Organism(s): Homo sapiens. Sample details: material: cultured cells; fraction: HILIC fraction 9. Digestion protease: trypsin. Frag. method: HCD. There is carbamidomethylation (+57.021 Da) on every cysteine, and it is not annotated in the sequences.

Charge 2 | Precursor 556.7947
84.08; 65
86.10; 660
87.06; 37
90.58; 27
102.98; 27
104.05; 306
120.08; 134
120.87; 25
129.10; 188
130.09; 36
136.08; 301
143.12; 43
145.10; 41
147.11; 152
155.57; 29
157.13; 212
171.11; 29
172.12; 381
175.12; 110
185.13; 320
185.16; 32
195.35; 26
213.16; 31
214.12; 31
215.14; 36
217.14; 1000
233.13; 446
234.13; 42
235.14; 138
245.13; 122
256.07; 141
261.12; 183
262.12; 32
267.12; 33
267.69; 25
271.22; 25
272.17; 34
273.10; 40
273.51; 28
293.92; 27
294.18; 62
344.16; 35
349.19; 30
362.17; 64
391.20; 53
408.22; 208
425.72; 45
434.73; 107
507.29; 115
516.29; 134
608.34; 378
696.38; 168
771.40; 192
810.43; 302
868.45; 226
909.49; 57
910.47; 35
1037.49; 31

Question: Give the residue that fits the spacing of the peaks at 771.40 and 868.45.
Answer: That is a gap of 97.05, so it matches proline (P) (residue mass 97.05).

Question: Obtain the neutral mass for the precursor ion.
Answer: It is 1111.575 Da, since (m/z − 1.00728) × 2 gives that value.

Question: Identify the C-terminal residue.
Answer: Lysine, symbol K.

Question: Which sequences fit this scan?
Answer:
#1 MLPYTVNFK (confidence 0.99)

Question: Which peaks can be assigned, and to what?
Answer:
| m/z | ion |
|---|---|
| 84.08 | imm(K-NH3) |
| 86.10 | imm(L/I) |
| 87.06 | imm(N) |
| 104.05 | imm(M) |
| 120.08 | imm(F) |
| 129.10 | y1-H2O |
| 130.09 | y1-NH3 |
| 136.08 | imm(Y) |
| 147.11 | y1 |
| 214.12 | int(VN) |
| 217.14 | a2 |
| 233.13 | int(PY-CO) |
| 245.13 | b2 |
| 261.12 | int(PY) |
| 294.18 | y2 |
| 344.16 | int(PYT-H2O) |
| 362.17 | int(PYT) |
| 391.20 | y3-NH3 |
| 408.22 | y3 |
| 425.72 | y7-H2O(2+) |
| 434.73 | y7(2+) |
| 507.29 | y4 |
| 608.34 | y5 |
| 771.40 | y6 |
| 868.45 | y7 |

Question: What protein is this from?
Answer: WD repeat-containing protein 11 (WDR11, Q9BZH6), residues 1 to 9.

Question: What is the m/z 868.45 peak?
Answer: m/z 868.45 = y7; the last 7 residues (PYTVNFK), charge 1+.

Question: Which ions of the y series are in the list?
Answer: y1, y2, y3, y4, y5, y6 and y7.